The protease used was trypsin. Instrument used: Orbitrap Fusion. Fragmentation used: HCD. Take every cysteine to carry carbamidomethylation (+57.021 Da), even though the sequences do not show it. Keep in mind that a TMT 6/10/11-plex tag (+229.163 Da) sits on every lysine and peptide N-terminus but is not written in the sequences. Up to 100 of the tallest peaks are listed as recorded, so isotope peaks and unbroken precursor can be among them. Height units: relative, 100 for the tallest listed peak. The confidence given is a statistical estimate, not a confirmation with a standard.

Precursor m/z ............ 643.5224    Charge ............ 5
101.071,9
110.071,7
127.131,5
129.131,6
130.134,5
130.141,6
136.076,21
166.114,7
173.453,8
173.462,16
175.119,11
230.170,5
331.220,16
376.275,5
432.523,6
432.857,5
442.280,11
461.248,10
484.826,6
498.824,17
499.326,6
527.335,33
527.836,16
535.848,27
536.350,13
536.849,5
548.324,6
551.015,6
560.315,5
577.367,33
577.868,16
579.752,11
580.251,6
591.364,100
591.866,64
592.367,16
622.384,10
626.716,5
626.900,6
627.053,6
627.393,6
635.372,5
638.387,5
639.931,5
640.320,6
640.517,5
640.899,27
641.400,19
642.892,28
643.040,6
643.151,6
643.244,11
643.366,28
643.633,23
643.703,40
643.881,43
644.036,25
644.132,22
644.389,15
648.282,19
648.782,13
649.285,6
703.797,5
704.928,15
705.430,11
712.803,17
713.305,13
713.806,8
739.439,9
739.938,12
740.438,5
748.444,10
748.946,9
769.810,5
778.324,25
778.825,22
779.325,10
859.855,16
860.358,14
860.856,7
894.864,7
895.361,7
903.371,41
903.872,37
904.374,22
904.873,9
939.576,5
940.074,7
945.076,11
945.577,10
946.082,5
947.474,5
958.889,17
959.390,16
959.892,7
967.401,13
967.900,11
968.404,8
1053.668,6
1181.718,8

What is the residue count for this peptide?
Length: 25 residues.

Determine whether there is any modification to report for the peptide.
Modifications to report: none.

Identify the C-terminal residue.
That is arginine (R).

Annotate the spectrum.
175.119 [y1 +R], 331.220 [y2 +R], 166.114 [y2++], 579.752 [y9++], 648.282 [y10++ +H], 432.523 [y10+++], 712.803 [y11++ +E], 778.324 [y12++ +M], 859.855 [y13++ +Y], 903.371 [y14++ +S], 967.401 [y15++ +Q], 442.280 [b6++], 498.824 [b7++ +I], 1053.668 [b8 +G], 527.335 [b8++], 1181.718 [b9 +Q], 591.364 [b9++], 640.899 [b10++ +V], 704.928 [b11++ +Q], 748.444 [b12++ +S], 703.797 [y11-H2O++], 769.810 [y12-NH3++], 894.864 [y14-NH3++], 958.889 [y15-NH3++], 739.439 [b12-H2O++], 739.938 [b12-NH3++], 101.071 [imm. Q], 110.071 [imm. H], 136.076 [imm. Y], 230.170 [intact tag], 127.131 [reporter], 129.131 [reporter], 130.134 [reporter], 130.141 [reporter], 432.857 [y10+++ M+1], 499.326 [b7++ M+1], 527.836 [b8++ M+1], 580.251 [y9++ M+1], 591.866 [b9++ M+1], 592.367 [b9++ M+2], 641.400 [b10++ M+1], 648.782 [y10++ M+1], 649.285 [y10++ M+2], 705.430 [b11++ M+1], 713.305 [y11++ M+1], 713.806 [y11++ M+2], 740.438 [b12-NH3++ M+1], 748.946 [b12++ M+1], 778.825 [y12++ M+1], 779.325 [y12++ M+2], 860.358 [y13++ M+1], 860.856 [y13++ M+2], 895.361 [y14-NH3++ M+1], 903.872 [y14++ M+1], 904.374 [y14++ M+2], 904.873 [y14++ M+3], 959.390 [y15-NH3++ M+1], 959.892 [y15-NH3++ M+2], 967.900 [y15++ M+1], 968.404 [y15++ M+2]

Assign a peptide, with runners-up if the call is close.
IRPISSIGQVQSYMEHYCNSSTDRR [confident, 99%]

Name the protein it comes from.
Sperm acrosome-associated protein 9 (SPACA9, Q96E40), residues 40 to 64.

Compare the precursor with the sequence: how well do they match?
Taking 643.5204 as the calculated m/z, the error equals +3.0 ppm.

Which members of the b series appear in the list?
b6, b7, b8, b9, b10, b11 and b12.

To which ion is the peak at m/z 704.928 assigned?
m/z 704.928 is identified as b11++, representing the first 11 residues (IRPISSIGQVQ), charge 2+.